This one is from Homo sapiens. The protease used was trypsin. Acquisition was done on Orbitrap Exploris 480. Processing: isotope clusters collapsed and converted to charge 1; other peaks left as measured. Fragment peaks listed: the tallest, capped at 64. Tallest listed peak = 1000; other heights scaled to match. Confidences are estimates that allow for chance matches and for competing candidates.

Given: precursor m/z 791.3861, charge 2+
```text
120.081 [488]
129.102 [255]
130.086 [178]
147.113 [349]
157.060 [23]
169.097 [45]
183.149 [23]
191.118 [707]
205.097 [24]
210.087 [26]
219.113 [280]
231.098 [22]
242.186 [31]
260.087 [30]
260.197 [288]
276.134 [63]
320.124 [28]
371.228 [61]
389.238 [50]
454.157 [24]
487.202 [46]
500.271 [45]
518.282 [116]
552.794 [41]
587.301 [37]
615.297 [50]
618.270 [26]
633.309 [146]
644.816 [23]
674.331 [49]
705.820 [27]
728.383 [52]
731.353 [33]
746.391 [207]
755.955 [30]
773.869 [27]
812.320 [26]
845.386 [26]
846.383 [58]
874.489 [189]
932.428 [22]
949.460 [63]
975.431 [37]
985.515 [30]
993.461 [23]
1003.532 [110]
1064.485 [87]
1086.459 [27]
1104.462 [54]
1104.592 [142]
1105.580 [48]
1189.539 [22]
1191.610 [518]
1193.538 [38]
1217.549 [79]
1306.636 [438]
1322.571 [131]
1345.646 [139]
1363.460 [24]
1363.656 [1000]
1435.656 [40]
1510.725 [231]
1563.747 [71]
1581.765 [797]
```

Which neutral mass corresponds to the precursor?
Result 1580.758 Da; calc: (m/z − 1.00728) × 2.

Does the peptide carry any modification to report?
Yes, record deamidation on N4.

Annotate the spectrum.
120.08: immonium F, 129.10: y1-H2O, 130.09: y1-NH3, 147.11: y1, 191.12: a2, 205.10: FG internal, 219.11: b2, 231.10: TE internal, 242.19: y2-H2O, 260.09: GN[Deamidated]S internal, 260.20: y2, 276.13: b3, 320.12: FGN[Deamidated] internal, 371.23: y3-H2O, 389.24: y3, 487.20: LDEE internal, 500.27: y4-H2O, 518.28: y4, 552.79: y9^2+, 587.30: y10-H2O^2+, 615.30: y5-H2O, 633.31: y5, 644.82: y11-H2O^2+, 728.38: y6-H2O, 746.39: y6, 874.49: y7, 932.43: b9-NH3, 949.46: b9, 985.52: y8-H2O, 1003.53: y8, 1064.49: b10, 1191.61: y10, 1193.54: b11, 1306.64: y11, 1322.57: b12, 1345.65: y12-H2O, 1363.66: y12, 1435.66: b13, 1510.73: y13, 1581.77: p

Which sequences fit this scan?
AFGN[Deamidated]STEKLDEELK
Match confidence: 99%